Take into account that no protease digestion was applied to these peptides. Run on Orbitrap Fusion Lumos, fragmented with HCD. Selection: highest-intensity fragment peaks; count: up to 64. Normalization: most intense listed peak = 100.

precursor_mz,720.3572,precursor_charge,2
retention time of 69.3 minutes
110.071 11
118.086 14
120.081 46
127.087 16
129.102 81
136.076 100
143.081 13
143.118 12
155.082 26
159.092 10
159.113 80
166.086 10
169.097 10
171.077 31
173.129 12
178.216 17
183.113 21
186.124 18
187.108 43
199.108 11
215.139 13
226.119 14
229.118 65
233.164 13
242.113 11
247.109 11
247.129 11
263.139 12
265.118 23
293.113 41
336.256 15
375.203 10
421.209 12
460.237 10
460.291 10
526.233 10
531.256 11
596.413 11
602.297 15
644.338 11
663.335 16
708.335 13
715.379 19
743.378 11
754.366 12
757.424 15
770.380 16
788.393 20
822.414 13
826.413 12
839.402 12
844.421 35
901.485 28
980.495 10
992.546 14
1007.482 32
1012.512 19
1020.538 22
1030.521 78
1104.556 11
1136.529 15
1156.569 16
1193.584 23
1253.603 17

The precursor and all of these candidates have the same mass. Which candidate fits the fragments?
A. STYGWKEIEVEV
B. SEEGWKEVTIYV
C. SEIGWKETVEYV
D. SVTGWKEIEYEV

Answer: D

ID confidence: secure, 99%
Fragment matches:
118.086 → y1+
136.076 → immonium Y
159.092 → immonium W
159.113 → a2+
169.097 → b2-H2O+
187.108 → b2+
229.118 → y2-H2O+
247.129 → y2+
531.256 → b5+
770.380 → b7-H2O+
788.393 → b7+
901.485 → b8+
1012.512 → b9-H2O+
1030.521 → b9+
1193.584 → b10+
1253.603 → y10+